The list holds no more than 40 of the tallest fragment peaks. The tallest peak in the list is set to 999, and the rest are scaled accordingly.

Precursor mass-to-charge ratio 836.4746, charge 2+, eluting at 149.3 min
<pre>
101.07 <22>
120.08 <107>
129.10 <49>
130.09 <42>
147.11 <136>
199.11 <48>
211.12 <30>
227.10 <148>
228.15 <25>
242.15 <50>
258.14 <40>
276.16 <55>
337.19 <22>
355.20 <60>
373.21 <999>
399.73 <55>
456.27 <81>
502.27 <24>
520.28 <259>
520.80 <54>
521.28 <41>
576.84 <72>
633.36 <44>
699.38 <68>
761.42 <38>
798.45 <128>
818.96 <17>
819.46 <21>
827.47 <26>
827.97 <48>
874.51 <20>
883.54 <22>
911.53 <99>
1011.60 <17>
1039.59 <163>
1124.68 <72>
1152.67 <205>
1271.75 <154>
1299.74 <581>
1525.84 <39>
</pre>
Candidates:
1. ARALGTEVIQLFPEK (0.99)
Modified residues: none
Chemical formula: C76H126N20O22
Precursor error: -0.5 ppm
Share of listed intensity explained: 90%
Backbone bonds with an ion: 9 of 14
Organism: Homo sapiens
Precursor neutral mass: 1670.935 Da
Peak annotations: Q immonium = 101.07 | F immonium = 120.08 | y1-18 = 129.10 | y1-17 = 130.09 | y1 = 147.11 | int. PE-28 = 199.11 | b2-17 = 211.12 | int. PE = 227.10 | b2 = 228.15 | int. IQ = 242.15 | y2-18 = 258.14 | y2 = 276.16 | y3-18 = 355.20 | y3 = 373.21 | b8^2 = 399.73 | b9^2 = 456.27 | y4-18 = 502.27 | b11^2 = 576.84 | y5 = 633.36 | b7 = 699.38 | y6 = 761.42 | b8 = 798.45 | p-18^2 = 827.47 | p-17^2 = 827.97 | y7 = 874.51 | a9 = 883.54 | b9 = 911.53 | a10 = 1011.60 | b10 = 1039.59 | a11 = 1124.68 | b11 = 1152.67 | a12 = 1271.75 | b12 = 1299.74 | b14 = 1525.84

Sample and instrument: Sample source (organism): Homo sapiens. Experimental condition: method: Q Exactive, LC-MS/MS. Proteolytic enzyme: trypsin. MS/MS fragmentation: HCD.